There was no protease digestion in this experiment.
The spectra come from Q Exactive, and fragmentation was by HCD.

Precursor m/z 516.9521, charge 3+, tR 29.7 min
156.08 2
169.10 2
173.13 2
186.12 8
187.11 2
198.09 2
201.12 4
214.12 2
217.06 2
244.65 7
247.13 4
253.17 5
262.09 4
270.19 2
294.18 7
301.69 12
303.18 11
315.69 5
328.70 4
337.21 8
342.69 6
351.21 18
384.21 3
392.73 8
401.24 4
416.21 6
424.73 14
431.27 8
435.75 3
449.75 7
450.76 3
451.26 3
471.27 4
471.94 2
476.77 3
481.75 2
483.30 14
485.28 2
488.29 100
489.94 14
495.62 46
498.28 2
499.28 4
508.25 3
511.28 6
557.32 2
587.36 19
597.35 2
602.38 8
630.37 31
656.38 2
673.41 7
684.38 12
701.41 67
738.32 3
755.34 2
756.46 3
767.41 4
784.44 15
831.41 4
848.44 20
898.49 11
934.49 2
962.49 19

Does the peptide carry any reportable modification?
Yes, list oxidation on M7.

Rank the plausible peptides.
LRVNFAM[Oxidation]NVGKARG
Match confidence: 0.99

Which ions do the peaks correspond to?
303.18: y3
431.27: y4
488.29: y5
244.65: y5++
587.36: y6
294.18: y6++
270.19: b2
483.30: b4
630.37: b5
315.69: b5++
701.41: b6
351.21: b6++
848.44: b7
424.73: b7++
962.49: b8
481.75: b8++
471.27: y5-NH3
784.44: y8-CH4SO
253.17: b2-NH3
684.38: b6-NH3
342.69: b6-NH3++
831.41: b7-NH3
416.21: b7-NH3++
898.49: b8-CH4SO
602.38: a5
673.41: a6
934.49: a8
495.62: prec-CH4SO+++
511.28: prec-NH3+++
186.12: internal GK
214.12: internal VN
262.09: internal M[Oxidation]N

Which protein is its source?
Pyruvate kinase PKM (PKM, P14618), residues 488 to 501.

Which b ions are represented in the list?
b2, b4, b5, b6, b7 and b8.

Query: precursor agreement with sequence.
Since the calculated m/z is 516.9524, the error works out to -0.6 ppm.